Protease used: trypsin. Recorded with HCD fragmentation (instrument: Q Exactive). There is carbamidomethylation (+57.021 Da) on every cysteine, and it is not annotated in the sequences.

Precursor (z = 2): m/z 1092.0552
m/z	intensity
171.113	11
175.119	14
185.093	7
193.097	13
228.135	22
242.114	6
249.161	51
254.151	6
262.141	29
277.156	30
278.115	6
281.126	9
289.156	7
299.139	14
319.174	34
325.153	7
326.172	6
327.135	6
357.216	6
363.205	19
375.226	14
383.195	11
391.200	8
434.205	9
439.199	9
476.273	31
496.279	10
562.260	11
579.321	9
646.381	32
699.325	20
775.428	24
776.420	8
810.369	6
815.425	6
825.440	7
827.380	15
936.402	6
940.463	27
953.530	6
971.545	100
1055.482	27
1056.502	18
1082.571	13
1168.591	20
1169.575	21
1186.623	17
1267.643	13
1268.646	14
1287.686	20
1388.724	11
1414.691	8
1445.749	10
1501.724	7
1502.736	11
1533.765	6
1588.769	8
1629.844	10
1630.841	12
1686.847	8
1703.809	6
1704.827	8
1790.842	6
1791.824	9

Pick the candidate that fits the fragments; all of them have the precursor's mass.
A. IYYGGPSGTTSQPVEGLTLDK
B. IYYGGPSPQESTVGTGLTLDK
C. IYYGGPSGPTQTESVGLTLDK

IYYGGPSGTTSQPVEGLTLDK, option A.

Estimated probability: 0.99
Fragment assignments: GL internal 171.11, PS internal 185.09, GPS internal 242.11, a2 249.16, y2 262.14, b2 277.16, YGG internal 278.12, GGPS internal 299.14, PVE internal 326.17, YY internal 327.14, y3-H2O 357.22, y3 375.23, PVEG internal 383.20, y4 476.27, PVEGL internal 496.28, y6 646.38, y7 775.43, y16^2 815.43, y9-H2O 953.53, y9 971.55, y10-NH3 1082.57, y11 1186.62, y12 1287.69, y13 1388.72, y14 1445.75, y16 1629.84, y16+i 1630.84, y17 1686.85